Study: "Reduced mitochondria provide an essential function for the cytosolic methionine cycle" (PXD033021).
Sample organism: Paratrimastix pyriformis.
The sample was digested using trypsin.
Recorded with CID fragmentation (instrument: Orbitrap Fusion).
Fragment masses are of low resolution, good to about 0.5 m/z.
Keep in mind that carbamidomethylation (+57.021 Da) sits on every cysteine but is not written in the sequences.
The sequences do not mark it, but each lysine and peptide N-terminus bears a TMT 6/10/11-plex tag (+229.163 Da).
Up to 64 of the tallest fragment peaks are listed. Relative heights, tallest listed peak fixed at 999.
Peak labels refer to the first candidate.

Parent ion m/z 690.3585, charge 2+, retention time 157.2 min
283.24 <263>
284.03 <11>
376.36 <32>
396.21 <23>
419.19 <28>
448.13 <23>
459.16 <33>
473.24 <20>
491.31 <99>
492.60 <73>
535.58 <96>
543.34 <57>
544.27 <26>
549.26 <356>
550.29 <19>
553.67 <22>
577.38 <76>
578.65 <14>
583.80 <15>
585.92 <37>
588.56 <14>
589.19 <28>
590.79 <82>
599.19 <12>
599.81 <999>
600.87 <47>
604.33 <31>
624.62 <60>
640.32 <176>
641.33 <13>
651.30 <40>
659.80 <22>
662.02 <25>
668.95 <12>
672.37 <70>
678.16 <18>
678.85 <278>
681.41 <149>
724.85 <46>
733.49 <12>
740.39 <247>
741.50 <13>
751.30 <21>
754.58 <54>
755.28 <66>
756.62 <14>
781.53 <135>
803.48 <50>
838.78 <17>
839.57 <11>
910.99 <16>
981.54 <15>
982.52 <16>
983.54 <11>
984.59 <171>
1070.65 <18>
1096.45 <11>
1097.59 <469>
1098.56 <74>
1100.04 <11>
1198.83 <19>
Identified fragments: 283.24 is y2, 396.21 is y3, 543.34 is y4, 544.27 is y4 13C, 549.26 is a3, 577.38 is b3, 640.32 is y5, 641.33 is y5 13C, 681.41 is p-H2O++, 740.39 is b4, 741.50 is b4 13C, 803.48 is y6, 984.59 is b6, 1097.59 is b7, 1098.56 is b7 13C
Candidate peptides:
  FAEYPFITY, probability 99%
Chemical formula: C67[13C]4H95N10[15N]O17; Error: +0.9 ppm; Intensity explained: 44%; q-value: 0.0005; From protein: Narbonolide/10-deoxymethynolide synthase PikA1 (PAPYR_8948, A0ABQ8U9J5); Protein positions: 10834-10842; Organism: Paratrimastix pyriformis; Precursor neutral mass: 1378.702 Da; Termini: one end was not made by the enzyme